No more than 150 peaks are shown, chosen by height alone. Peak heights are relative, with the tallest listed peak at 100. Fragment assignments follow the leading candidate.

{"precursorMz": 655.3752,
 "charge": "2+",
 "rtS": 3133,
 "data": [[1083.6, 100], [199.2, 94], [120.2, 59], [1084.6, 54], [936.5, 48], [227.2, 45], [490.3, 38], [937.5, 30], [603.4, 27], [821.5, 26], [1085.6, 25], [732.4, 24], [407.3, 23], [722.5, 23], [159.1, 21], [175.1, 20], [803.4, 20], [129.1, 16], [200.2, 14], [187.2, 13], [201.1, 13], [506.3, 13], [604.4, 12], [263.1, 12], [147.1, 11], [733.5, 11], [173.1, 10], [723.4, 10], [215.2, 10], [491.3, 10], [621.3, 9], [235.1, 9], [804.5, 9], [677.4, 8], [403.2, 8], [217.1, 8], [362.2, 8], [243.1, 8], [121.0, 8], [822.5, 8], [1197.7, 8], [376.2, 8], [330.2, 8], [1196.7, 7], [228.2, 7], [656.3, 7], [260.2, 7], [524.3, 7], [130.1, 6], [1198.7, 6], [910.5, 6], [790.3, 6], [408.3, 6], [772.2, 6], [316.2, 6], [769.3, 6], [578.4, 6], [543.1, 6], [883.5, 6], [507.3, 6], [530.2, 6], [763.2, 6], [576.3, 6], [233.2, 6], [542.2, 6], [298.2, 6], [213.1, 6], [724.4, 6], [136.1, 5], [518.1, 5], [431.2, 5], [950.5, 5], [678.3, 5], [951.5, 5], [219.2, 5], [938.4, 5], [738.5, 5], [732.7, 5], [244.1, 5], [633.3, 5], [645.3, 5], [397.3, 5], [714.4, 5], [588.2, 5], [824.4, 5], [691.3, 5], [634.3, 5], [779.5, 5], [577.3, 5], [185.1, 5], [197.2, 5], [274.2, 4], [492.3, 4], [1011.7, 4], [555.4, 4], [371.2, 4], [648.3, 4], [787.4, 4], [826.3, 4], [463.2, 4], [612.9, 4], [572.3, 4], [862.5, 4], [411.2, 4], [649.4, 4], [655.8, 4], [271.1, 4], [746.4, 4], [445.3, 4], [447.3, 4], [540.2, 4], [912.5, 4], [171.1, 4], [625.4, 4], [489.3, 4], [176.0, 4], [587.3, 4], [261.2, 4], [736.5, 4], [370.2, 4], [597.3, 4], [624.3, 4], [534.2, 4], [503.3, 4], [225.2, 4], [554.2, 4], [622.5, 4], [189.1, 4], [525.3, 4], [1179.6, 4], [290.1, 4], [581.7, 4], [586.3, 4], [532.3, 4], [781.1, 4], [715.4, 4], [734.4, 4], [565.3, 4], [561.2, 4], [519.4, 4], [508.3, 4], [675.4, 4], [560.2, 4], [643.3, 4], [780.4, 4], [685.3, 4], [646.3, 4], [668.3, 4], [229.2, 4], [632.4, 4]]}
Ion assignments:
* 147.1 = y1
* 260.2 = y2
* 407.3 = y3
* 506.3 = y4
* 621.3 = y5
* 722.5 = y6
* 821.5 = y7
* 936.5 = y8
* 1083.6 = y9
* 1196.7 = y10
* 227.2 = b2
* 129.1 = y1-H2O
* 603.4 = y5-H2O
* 803.4 = y7-H2O
* 199.2 = a2
* 120.2 = imm(F)
* 408.3 = y3 isotope
* 507.3 = y4 isotope
* 622.5 = y5 isotope
* 723.4 = y6 isotope
* 822.5 = y7 isotope
* 937.5 = y8 isotope
* 1084.6 = y9 isotope
Match: ILFDVTDVFLK [0.99]
Formula: C64H100N12O17; Mass error: +2.2 ppm; Cleavages seen: 10 of 10; Residues the ladder does not order: none

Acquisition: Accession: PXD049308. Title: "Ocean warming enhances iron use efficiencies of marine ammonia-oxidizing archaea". The specimen is from Nitrosopumilus maritimus SCM1. Recorded for this sample: strain: SCM1; material: whole cells; medium: trace metal clean medium with 1 mM ammonia. Enzyme used for proteolysis: trypsin. Instrument used: Orbitrap Fusion. Low-resolution MS/MS; allow 0.5 m/z on fragment masses.